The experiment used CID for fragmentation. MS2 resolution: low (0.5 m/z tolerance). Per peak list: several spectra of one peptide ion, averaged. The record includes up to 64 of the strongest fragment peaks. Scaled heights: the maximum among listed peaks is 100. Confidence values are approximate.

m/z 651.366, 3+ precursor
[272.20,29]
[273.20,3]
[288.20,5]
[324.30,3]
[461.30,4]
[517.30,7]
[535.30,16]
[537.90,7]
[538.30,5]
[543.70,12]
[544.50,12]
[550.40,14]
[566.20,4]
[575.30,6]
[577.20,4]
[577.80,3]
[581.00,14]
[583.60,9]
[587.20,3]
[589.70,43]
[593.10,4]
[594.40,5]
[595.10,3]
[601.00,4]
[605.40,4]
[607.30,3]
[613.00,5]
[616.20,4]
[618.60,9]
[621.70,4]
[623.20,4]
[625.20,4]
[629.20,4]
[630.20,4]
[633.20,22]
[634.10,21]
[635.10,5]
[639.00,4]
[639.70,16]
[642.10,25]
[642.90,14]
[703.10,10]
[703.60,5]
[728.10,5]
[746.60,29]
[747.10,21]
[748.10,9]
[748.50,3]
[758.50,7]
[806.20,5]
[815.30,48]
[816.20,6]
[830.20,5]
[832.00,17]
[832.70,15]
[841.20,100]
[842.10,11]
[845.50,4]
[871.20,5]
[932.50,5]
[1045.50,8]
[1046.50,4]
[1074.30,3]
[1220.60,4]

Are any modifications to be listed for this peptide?
None to report.

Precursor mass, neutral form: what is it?
1951.076 Da, where the mass equals 3 times (m/z − 1.00728).

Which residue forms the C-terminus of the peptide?
Arginine, written R.

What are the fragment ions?
y2 +PR	272.20
y10++	575.30
y13++ +GVV	703.10
y14++ +S	746.60
y15++ +H	815.30
y15+++	543.70
y16+++ +H	589.70
y17+++ +S	618.60
b3 +VSH	324.30
b4 +H	461.30
b6 +SG	605.40
b14++	728.10
b16++ +PE	841.20
y5-NH3	594.40
b6-H2O	587.20
b16-H2O++	832.00

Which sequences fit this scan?
VSHHSGVVALTRPIPEPR (99%)

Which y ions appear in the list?
y2, y10, y13, y14, y15, y16 and y17.

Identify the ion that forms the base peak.
The peak at m/z 841.20 is assigned to b16++, which represents the first 16 residues (VSHHSGVVALTRPIPE), charge 2+.

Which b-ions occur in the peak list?
b3, b4, b6, b14 and b16.